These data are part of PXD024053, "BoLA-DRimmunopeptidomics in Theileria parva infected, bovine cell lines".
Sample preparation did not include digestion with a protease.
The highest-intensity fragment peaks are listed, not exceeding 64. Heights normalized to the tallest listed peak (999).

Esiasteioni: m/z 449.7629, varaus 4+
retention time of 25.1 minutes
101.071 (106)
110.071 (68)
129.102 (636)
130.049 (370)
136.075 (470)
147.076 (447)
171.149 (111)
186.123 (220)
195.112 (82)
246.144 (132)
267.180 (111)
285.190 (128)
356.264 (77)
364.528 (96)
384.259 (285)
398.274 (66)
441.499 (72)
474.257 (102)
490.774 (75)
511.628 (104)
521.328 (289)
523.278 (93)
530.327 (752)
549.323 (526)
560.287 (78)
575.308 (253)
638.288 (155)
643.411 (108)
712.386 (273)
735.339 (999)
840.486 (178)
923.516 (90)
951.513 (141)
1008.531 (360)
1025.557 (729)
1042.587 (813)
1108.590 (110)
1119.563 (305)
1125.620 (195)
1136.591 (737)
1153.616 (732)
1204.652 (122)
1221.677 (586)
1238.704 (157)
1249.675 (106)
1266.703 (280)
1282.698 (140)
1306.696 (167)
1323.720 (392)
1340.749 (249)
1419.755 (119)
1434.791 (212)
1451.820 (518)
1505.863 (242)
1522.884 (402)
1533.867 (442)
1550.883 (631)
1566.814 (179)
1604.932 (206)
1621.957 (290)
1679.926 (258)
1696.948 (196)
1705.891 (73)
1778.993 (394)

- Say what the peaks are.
  101.071 immonium Q, 110.071 immonium H, 130.049 y1-NH3, 136.075 immonium Y, 147.076 y1, 171.149 a2, 186.123 internal KG, 246.144 y2, 285.190 internal GKV, 384.259 internal GKVV, 398.274 internal IGKV, 521.328 a5, 530.327 y5, 549.323 b5, 643.411 y6, 712.386 b6, 840.486 b7, 1008.531 b9-NH3, 1025.557 b9, 1125.620 a10, 1136.591 b10-NH3, 1153.616 b10, 1238.704 a11, 1249.675 b11-NH3, 1266.703 b11, 1306.696 b12-NH3, 1323.720 b12, 1434.791 b13-NH3, 1451.820 b13, 1522.884 a14, 1533.867 b14-NH3, 1550.883 b14, 1679.926 y15-NH3, 1696.948 y15

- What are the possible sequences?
  VVRGHYKGQQIGKVVQ
Probability correct: 99%
Lower-ranked matches: none

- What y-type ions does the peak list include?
  y1, y2, y5, y6 and y15.

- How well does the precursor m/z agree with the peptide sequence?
  Taking 449.7627 as the calculated m/z, the error equals +0.4 ppm.